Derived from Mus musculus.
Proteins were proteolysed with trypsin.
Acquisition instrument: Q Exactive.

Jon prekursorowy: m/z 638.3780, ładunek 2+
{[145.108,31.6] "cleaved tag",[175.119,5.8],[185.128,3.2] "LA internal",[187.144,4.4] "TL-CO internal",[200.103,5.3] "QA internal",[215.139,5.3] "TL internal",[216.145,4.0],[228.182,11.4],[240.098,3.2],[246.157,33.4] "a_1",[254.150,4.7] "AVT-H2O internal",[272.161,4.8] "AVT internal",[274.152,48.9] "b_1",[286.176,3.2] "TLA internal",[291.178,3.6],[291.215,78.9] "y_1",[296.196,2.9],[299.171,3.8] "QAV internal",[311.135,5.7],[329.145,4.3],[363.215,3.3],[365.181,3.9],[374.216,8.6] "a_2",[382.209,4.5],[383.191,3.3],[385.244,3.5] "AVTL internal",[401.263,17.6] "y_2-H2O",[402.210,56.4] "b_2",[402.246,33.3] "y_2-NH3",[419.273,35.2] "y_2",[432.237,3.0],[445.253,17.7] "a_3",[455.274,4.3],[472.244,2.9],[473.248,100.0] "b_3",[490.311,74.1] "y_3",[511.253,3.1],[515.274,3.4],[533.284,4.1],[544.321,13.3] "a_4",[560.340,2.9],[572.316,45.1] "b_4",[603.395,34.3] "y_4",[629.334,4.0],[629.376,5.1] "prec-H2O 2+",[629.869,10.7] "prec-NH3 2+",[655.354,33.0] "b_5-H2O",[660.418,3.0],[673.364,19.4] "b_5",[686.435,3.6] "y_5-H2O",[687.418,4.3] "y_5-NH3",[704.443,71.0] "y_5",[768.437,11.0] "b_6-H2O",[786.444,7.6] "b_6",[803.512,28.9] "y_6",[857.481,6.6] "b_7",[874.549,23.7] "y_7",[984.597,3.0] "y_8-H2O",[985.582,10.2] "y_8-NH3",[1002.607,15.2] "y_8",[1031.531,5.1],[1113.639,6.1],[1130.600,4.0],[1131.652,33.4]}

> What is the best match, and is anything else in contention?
{"(+144.10)-EQAVTLAQK(+144.10)": 0.99}